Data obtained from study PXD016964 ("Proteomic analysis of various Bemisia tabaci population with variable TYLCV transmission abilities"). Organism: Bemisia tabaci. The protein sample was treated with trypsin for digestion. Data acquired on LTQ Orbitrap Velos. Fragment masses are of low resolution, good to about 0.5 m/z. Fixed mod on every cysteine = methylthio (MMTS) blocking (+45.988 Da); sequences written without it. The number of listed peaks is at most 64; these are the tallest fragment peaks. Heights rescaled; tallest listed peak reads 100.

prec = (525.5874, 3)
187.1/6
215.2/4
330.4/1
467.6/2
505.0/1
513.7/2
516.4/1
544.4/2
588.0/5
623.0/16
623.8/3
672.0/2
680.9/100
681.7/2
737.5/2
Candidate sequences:
* TLDASGPEDDEGIKK: 90%
Chemical formula: C65H107N17O28 | Calculated monoisotopic mass: 1573.7471 Da | Precursor error: -4.3 ppm | Backbone bonds with an ion: 3 of 14 | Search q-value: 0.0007 | From protein: palmitoyl-protein hydrolase (BEMITA_LOCUS916, A0A9N9ZZL9) | Location: 71-85 | Taxon: Bemisia tabaci | Precursor neutral mass: 1573.740 Da
Ion assignments: a2 at 187.1, b2 at 215.2, y11 2+ at 588.0, y12 2+ at 623.0, y13 2+ at 680.9